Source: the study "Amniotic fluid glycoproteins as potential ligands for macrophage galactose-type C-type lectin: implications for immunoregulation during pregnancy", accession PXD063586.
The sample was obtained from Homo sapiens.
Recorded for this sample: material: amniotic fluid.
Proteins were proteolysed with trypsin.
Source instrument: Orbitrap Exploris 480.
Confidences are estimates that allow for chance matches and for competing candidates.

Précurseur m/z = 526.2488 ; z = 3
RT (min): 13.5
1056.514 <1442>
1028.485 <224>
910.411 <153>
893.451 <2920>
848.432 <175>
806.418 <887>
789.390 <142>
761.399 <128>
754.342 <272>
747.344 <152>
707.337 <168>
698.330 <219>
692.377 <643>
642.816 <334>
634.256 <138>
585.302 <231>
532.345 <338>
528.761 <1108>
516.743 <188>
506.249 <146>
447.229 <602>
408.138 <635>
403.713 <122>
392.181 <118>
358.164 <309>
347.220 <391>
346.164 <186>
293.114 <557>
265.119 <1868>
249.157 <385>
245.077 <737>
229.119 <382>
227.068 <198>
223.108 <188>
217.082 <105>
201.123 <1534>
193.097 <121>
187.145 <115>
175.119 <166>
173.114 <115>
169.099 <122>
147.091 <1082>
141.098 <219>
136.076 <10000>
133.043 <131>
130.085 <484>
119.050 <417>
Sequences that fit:
1) YEDLYSNC[Carbamidomethyl]K[Carbamidomethyl]SLK (prob. 0.70)
Observed mass: 1575.725 Da
Peak identities: 532.345 is y4+, 692.377 is y5+, 806.418 is y6+, 403.713 is y6++, 893.451 is y7+, 447.229 is y7++, 1056.514 is y8+, 528.761 is y8++, 585.302 is y9++, 642.816 is y10++, 707.337 is y11++, 293.114 is b2+, 408.138 is b3+, 130.085 is y1-NH3+, 789.390 is y6-NH3+, 698.330 is y11-H2O++, 265.119 is a2+, 201.123 is int SL, 217.082 is int ED-CO, 227.068 is int ED-H2O, 229.119 is int DL, 245.077 is int ED, 358.164 is int EDL, 392.181 is int DLY, 133.043 is immonium C(cam), 136.076 is immonium Y